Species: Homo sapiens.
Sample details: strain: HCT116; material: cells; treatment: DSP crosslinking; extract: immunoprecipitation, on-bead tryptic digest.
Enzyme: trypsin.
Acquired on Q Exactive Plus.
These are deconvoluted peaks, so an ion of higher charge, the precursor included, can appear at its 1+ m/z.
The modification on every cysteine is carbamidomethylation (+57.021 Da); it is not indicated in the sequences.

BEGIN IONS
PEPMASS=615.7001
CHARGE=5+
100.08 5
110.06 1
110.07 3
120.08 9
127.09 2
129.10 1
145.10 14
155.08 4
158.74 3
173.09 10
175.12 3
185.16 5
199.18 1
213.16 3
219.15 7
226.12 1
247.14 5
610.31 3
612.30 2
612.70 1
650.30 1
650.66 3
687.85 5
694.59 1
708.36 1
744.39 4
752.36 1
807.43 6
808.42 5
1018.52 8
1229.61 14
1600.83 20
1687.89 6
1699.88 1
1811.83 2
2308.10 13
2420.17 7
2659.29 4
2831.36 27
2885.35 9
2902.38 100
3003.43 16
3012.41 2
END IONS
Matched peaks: imm. H (110.07), imm. F (120.08), a2+ (145.10), b2-H2O+ (155.08), b2+ (173.09), y1+ (175.12), int. LV-CO (185.16), int. LV (213.16), int. FV-CO (219.15), b3-H2O+ (226.12), int. FV (247.14), p-NH3^5 (612.30), y15+++ (650.66), y5+ (708.36), y6+ (807.43), y13+ (1687.89), y19+ (2308.10), y22+ (2659.29), y24+ (2831.36), y25-NH3+ (2885.35), y25+ (2902.38), y26+ (3003.43)
Peptide call: ATAGDTHLGGEDFDNRLVNHFVEEFKR (fairly confident)
Formula: C134H200N40O44; Error: -0.0 ppm; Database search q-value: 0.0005; From protein: Heat shock 70 kDa protein 1A (HSPA1A, P0DMV8); Observed mass: 3073.464 Da